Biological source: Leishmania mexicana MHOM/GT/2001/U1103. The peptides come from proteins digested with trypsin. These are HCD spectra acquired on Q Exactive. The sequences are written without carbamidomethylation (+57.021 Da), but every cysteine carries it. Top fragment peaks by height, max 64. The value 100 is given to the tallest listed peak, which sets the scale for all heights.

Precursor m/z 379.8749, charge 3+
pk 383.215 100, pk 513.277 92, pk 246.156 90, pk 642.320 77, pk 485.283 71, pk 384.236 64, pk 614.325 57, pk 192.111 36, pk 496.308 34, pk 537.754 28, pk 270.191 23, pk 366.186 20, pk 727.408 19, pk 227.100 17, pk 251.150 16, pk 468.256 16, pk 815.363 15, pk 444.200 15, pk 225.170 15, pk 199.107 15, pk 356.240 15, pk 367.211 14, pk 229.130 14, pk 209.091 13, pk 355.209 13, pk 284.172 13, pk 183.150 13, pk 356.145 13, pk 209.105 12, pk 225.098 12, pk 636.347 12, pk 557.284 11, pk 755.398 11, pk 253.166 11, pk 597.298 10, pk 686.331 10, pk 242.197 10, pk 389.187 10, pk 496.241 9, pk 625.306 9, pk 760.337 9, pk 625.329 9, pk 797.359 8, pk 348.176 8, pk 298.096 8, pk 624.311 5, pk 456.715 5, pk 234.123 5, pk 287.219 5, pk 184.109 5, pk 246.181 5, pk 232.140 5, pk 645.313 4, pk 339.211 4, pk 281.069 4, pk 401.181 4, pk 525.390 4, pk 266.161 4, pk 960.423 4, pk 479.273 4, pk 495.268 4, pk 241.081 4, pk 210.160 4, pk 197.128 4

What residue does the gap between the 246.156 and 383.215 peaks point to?
The gap equals 137.059 and corresponds to histidine (H), which has a residue mass of 137.059.

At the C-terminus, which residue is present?
Arginine, R.

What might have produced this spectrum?
1. RLNEELHAR (confidence 99%)

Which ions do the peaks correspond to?
184.109 → b3-NH3++
192.111 → y3++
209.105 → internal-HA
229.130 → y2-NH3
242.197 → a2
246.156 → y2
251.150 → internal-LH
253.166 → b2-NH3
270.191 → b2
356.240 → a3
366.186 → y3-NH3
367.211 → b3-NH3
383.215 → y3
384.236 → b3
479.273 → y4-NH3
485.283 → a4
495.268 → b4-H2O
513.277 → b4
614.325 → a5
624.311 → b5-H2O
642.320 → b5
727.408 → a6
755.398 → b6

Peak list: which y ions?
y2 and y3.

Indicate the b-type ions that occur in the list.
b2, b3, b4, b5 and b6.